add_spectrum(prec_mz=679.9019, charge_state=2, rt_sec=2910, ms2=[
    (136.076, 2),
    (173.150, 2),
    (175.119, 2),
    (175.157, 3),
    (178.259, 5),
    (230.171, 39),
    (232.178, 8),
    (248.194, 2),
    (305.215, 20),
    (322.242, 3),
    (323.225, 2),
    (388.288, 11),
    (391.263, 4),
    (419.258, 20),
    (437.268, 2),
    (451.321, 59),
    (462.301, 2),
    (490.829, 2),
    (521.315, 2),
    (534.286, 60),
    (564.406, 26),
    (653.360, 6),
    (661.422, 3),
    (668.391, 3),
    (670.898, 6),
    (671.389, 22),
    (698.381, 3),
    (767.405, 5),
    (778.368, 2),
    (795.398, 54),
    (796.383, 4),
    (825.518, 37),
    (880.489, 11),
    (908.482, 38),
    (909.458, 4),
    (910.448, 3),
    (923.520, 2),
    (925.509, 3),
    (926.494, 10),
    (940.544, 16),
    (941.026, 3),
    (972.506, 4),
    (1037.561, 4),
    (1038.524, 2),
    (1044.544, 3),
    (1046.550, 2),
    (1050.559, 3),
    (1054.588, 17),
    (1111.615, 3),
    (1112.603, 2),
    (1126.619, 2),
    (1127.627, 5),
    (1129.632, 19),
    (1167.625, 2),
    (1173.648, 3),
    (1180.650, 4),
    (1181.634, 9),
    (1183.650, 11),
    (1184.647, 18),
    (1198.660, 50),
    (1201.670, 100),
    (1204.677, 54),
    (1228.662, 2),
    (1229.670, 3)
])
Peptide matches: {"(+304.21)-NDGFGIK(+304.21)": 0.65, "none of these": 0.35}
Marked peaks: 534.286 (b2+) | 451.321 (y1+) | 795.398 (b5+) | 908.482 (b6+) | 825.518 (y5+) | 564.406 (y2+) | 671.389 (precursor-NH3++) | 419.258 (b1+) | 305.215 (whole tag) | 940.544 (y6+) | 880.489 (a6+) | 670.898 (precursor-H2O++) | 767.405 (a5+) | 391.263 (a1+) | 778.368 (b5-NH3+) | 923.520 (y6-NH3+)

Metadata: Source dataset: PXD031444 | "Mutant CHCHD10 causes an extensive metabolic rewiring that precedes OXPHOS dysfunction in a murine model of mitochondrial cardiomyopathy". The biological source of the sample is Mus musculus. Sample details: material: heart. Peptides were generated by digestion with trypsin. Measured on Orbitrap Fusion Lumos (HCD).